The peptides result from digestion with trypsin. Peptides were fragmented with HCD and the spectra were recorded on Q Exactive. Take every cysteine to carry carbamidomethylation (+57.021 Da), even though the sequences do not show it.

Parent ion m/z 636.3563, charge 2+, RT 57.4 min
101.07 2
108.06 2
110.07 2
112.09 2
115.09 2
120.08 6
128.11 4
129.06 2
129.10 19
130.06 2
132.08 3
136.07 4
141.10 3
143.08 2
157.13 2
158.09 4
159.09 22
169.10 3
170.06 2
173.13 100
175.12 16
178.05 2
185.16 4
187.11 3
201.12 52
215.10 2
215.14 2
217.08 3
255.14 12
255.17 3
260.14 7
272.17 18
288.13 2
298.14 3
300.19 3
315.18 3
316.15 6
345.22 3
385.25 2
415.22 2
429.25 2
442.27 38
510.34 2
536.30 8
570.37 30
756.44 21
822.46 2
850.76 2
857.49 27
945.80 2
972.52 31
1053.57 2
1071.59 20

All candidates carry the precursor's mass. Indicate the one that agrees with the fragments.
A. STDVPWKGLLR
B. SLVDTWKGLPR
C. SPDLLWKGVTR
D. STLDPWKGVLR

(B)
Matching b and y ions: 1 for A, 14 for B, 1 for C and 1 for D.

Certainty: 99%
Peaks accounted for: 112.09 (R-NH3 immonium), 158.09 (y1-NH3+), 159.09 (W immonium), 173.13 (a2+), 175.12 (y1+), 187.11 (int(VD-CO)), 201.12 (b2+), 215.10 (int(VD)), 217.08 (int(DT)), 255.14 (y2-NH3+), 260.14 (int(TW-CO)), 272.17 (y2+), 288.13 (int(TW)), 300.19 (b3+), 315.18 (int(WK)), 316.15 (int(VDT)), 385.25 (y3+), 415.22 (b4+), 429.25 (y7++), 442.27 (y4+), 536.30 (y9++), 570.37 (y5+), 756.44 (y6+), 857.49 (y7+), 972.52 (y8+), 1053.57 (y9-H2O+), 1071.59 (y9+)